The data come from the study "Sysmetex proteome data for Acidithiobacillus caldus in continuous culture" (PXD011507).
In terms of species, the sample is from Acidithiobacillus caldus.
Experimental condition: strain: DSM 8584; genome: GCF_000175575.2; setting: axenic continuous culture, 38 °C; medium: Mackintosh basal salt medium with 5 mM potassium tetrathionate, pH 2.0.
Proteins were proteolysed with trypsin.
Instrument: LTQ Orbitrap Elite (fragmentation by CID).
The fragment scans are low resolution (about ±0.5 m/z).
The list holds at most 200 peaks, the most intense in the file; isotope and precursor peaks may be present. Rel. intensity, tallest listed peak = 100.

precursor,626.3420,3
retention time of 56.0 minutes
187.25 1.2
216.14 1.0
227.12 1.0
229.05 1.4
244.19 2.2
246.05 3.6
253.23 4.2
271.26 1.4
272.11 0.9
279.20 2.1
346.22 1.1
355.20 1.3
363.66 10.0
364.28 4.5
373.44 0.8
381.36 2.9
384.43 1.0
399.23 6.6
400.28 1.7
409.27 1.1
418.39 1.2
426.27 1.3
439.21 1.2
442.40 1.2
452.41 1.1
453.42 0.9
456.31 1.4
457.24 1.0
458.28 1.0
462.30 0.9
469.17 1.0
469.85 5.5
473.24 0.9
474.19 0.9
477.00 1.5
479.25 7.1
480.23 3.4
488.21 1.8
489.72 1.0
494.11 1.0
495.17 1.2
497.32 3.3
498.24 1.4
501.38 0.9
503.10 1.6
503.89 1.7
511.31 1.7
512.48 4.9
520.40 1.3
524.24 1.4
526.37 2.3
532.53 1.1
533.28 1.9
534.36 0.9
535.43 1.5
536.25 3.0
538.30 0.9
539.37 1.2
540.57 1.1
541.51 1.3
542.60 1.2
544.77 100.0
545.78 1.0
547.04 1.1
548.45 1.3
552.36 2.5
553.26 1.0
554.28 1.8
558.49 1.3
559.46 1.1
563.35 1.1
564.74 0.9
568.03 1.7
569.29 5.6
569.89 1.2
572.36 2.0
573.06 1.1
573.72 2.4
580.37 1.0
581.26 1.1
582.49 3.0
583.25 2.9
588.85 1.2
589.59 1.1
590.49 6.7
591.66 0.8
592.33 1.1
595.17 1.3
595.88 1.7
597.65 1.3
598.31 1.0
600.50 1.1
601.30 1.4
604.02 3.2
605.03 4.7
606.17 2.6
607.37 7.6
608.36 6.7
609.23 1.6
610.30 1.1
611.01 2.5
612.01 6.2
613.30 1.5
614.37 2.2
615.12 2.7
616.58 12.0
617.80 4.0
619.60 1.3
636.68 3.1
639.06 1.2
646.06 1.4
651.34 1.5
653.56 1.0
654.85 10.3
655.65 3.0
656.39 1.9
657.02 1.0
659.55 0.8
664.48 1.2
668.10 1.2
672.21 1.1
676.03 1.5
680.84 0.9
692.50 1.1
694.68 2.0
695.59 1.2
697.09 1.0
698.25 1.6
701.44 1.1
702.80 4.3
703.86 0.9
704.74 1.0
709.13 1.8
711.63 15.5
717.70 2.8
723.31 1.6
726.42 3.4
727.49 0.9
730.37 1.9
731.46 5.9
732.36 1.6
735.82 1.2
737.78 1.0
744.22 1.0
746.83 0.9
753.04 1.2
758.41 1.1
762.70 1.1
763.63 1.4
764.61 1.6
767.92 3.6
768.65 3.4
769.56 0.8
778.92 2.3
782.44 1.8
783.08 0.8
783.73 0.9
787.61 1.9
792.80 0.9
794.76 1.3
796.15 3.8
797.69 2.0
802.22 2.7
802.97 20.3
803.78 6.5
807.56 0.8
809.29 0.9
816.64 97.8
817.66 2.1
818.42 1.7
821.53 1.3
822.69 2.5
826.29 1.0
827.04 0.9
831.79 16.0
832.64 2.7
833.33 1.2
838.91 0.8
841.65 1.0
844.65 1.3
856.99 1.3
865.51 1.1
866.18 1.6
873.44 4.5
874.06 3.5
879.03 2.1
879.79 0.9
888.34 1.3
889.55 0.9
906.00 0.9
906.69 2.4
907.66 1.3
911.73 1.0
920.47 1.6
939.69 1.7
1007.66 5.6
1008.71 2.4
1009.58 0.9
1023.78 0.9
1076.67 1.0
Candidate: MNPLLEQIPDPQGLRR
P(correct): 0.99
Mods: none
Formula: C81H137N25O24S
Calculated monoisotopic mass: 1875.9989 Da
Error: +2.8 ppm
Share of listed intensity explained: 42%
Backbone bonds with an ion: 9 of 15
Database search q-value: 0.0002
Protein match: 1-deoxy-D-xylulose-5-phosphate synthase (dxs, A0A1E7Z0E0)
Organism: Acidithiobacillus caldus
Residues whose order the peaks leave open: P9-D10, P11-R16
Fragment assignments: 246.05: b2, 363.66: y6²⁺, 469.85: y8²⁺, 526.37: y9²⁺, 544.77: y14³⁺, 569.29: b5, 590.49: y10²⁺, 654.85: y11²⁺, 711.63: y12²⁺, 726.42: y6, 727.49: y6 iso1, 767.92: y13²⁺, 816.64: y14²⁺, 873.44: y15²⁺